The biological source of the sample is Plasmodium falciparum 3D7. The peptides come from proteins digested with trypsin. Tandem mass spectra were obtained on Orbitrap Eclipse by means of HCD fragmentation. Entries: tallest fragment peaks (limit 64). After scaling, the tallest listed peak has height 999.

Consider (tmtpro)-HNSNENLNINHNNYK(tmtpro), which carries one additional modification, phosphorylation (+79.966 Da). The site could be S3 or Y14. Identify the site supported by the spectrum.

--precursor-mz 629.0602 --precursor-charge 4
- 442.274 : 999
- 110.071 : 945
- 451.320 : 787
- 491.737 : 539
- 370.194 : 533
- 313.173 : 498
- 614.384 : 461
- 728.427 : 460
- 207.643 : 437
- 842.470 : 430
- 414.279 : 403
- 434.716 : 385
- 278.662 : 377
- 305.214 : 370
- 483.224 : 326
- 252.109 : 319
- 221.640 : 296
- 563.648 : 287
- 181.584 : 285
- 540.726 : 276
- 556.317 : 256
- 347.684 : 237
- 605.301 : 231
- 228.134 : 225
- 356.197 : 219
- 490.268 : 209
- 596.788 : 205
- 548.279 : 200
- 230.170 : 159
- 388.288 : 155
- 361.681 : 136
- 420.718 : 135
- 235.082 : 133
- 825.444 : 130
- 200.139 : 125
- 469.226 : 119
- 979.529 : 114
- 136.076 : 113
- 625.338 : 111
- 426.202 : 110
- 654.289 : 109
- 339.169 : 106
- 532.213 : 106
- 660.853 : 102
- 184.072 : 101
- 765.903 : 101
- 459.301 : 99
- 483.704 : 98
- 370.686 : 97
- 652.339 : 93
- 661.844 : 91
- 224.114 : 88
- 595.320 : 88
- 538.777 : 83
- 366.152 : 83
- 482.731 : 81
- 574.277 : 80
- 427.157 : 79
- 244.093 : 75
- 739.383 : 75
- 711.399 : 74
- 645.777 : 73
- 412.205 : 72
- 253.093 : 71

Ion(s) y2 at 614.384, y3 at 728.427 and y4 at 842.470: match for S3, no match for Y14. The modification is located at S3, i.e. (tmtpro)-HNS(ph)NENLNINHNNYK(tmtpro).

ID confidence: firm, 99%
Peaks accounted for: 451.320: y1, 614.384: y2, 728.427: y3, 842.470: y4, 979.529: y5, 490.268: y5^2, 660.853: y8^2, 442.274: b1, 221.640: b1^2, 556.317: b2, 278.662: b2^2, 483.704: b5^2, 540.726: b6^2, 654.289: b8^2, 711.399: y3-NH3, 825.444: y4-NH3, 538.777: y6-NH3^2, 595.320: y7-NH3^2, 652.339: y8-NH3^2, 765.903: y10-NH3^2, 625.338: b3-H3PO4, 313.173: b3-H3PO4^2, 739.383: b4-H3PO4, 370.194: b4-H3PO4^2, 434.716: b5-H3PO4^2, 491.737: b6-H3PO4^2, 532.213: b6-NH3^2, 548.279: b7-H3PO4^2, 605.301: b8-H3PO4^2, 645.777: b8-NH3^2, 661.844: b9-H3PO4^2, 414.279: a1, 200.139: NL-CO internal, 224.114: NH-CO internal, 228.134: NL internal, 244.093: NE internal, 252.109: NH internal, 366.152: NHN internal, 110.071: H immonium, 136.076: Y immonium, 305.214: whole tag